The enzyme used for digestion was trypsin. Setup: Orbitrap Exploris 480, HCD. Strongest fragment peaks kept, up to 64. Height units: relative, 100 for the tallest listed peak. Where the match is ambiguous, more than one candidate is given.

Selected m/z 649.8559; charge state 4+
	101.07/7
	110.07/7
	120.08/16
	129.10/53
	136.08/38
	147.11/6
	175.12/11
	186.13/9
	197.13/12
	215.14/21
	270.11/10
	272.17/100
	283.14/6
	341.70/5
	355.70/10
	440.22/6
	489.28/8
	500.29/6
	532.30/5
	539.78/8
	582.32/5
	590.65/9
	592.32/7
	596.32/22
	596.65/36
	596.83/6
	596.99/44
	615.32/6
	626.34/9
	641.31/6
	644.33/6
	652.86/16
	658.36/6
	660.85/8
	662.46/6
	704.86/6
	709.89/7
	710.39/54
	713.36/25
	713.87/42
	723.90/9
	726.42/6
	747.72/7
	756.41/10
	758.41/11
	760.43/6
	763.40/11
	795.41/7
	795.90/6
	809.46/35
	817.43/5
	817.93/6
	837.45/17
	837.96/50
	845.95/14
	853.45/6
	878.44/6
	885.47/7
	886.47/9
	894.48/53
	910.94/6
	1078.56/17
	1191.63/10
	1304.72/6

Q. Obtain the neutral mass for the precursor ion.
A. 2595.394 Da; that is (m/z − 1.00728) times 4.

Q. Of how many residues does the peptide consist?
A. It contains 24 residues.

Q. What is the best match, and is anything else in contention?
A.
1. AGLKPDQVPGDTLLLSLDHHISNR | 99%

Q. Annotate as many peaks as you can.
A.
a2: 101.07
imm. H: 110.07
y1: 175.12
internal-PGD: 270.11
b7(2+): 355.70
y4: 489.28
b11(2+): 539.78
b6: 582.32
y10(2+): 596.32
y16(3+): 596.65
y16(3+)+i: 596.99
y5: 626.34
y11(2+): 652.86
b7: 710.39
y6: 763.40
b8: 809.46
y14(2+): 817.43
y14(2+)+i: 817.93
y15(2+): 845.95
y7: 878.44
y16-H2O(2+): 885.47
y16(2+): 894.48
b11: 1078.56
y10: 1191.63
y11: 1304.72

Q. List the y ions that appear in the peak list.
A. y1, y4, y5, y6, y7, y10, y11, y14, y15 and y16.

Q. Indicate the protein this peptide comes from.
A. Alanine-tRNA ligase (DEACI_0961, A0A8S0XCJ8), residues 88 to 111.

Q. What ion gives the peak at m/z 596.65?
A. m/z 596.65 is due to y16(3+), that is, the last 16 residues (PGDTLLLSLDHHISNR), charge 3+.